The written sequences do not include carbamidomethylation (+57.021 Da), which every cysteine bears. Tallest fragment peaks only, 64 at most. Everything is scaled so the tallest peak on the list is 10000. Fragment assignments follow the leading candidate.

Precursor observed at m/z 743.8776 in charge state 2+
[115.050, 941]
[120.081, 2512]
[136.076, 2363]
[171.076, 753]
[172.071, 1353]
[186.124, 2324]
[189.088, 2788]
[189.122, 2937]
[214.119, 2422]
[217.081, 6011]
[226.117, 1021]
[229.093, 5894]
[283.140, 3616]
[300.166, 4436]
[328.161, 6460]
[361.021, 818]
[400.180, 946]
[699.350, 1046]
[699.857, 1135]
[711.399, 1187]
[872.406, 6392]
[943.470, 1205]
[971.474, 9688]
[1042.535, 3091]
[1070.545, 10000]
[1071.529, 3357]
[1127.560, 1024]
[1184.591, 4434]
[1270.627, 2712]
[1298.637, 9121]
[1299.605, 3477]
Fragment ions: [(189.122, "y2 +VA"), (217.081, "b2 +SE"), (872.406, "b8"), (971.474, "b9 +V"), (1070.545, "b10 +V"), (1127.560, "b11 +G"), (1184.591, "b12 +G"), (1298.637, "b13 +N"), (699.350, "b14++ +V"), (400.180, "y5-NH3"), (189.088, "a2"), (1270.627, "a13"), (115.050, "int GG"), (172.071, "int GN"), (186.124, "int NV-CO"), (214.119, "int NV"), (229.093, "int GGN"), (328.161, "int VGGN"), (699.857, "b14++ isotope")]
What it could be:
- SEVGDRVEVVGGNVA (secure, 99%)
Mods: none; Molecular formula: C61H103N19O24; Precursor error: -1.1 ppm; Intensity explained: 74%; Observed mass: 1485.741 Da; Peptide ends: one end was not made by the enzyme; Order taken from the database: S1-E2, V3-E8

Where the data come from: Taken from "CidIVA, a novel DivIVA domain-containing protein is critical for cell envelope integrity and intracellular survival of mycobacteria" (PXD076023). The sample: organism: Mycobacterium smegmatis; material: cell lysate immunoprecipitate; treatment: anti-FLAG pull-down; time: 12 h growth. Protease for the digest: trypsin. MS instrument: orbitrap | fragmentation: HCD.